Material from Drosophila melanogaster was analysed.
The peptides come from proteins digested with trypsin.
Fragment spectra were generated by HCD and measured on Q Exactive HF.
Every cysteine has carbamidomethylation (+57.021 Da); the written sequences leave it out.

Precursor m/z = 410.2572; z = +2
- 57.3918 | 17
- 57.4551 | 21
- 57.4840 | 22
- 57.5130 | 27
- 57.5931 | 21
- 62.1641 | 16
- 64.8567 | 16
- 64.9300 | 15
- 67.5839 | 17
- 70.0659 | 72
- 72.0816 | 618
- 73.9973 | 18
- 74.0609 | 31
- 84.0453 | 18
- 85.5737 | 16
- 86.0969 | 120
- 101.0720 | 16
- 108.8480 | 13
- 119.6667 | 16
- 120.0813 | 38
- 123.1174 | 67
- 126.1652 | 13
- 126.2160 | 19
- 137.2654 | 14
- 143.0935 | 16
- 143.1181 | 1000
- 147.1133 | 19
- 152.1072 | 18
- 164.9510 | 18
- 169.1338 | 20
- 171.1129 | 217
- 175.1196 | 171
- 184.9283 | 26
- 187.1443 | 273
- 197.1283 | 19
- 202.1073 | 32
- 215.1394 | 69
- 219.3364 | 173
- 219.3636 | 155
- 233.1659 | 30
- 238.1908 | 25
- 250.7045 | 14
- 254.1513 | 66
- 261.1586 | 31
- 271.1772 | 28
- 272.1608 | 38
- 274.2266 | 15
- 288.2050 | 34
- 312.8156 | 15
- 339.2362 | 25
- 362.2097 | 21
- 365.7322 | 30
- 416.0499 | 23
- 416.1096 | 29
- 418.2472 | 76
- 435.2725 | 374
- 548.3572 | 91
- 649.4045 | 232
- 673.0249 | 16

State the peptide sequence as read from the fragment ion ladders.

Since the precursor at m/z 410.2572 has charge 2+, its neutral mass is 818.500 Da.

y ions in order from the C-terminus, measured from water plus a proton (19.018):
y1 175.1196: +156.1018 = R
y2 288.2050: +113.0854 = L/I
y3 435.2725: +147.0675 = F
y4 548.3572: +113.0847 = L/I
y5 649.4045: +101.0473 = T
Remaining mass between the last y ion and MH+: 170.10 = a gap that fits A + V, or G + L/I (order open)

Start at 1.007 (a proton) and follow the b series from the N-terminus:
b2 171.1129: +170.1056 = a gap that fits A + V, or G + L/I (order open)
b3 272.1608: +101.0479 = T

Sequence with mass gaps: [gap 170.1056]TLFLR. I and L are not distinguished.

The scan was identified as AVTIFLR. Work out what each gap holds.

AV weighs 170.106, for the gap of 170.1056.
Calculated mass 818.501 Da; observed 818.500 Da.

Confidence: firm, 98%
Ion assignments:
mz,ion
175.1196,y1
288.2050,y2
435.2725,y3
548.3572,y4
649.4045,y5
171.1129,b2
272.1608,b3
271.1772,y2-NH3
418.2472,y3-NH3
365.7322,y6-H2O 2+
254.1513,b3-H2O
143.1181,a2
187.1443,int(TI-CO)
197.1283,int(TI-H2O)
215.1394,int(TI)
233.1659,int(IF-CO)
261.1586,int(IF)
362.2097,int(TIF)
72.0816,immonium V
74.0609,immonium T
86.0969,immonium L/I
120.0813,immonium F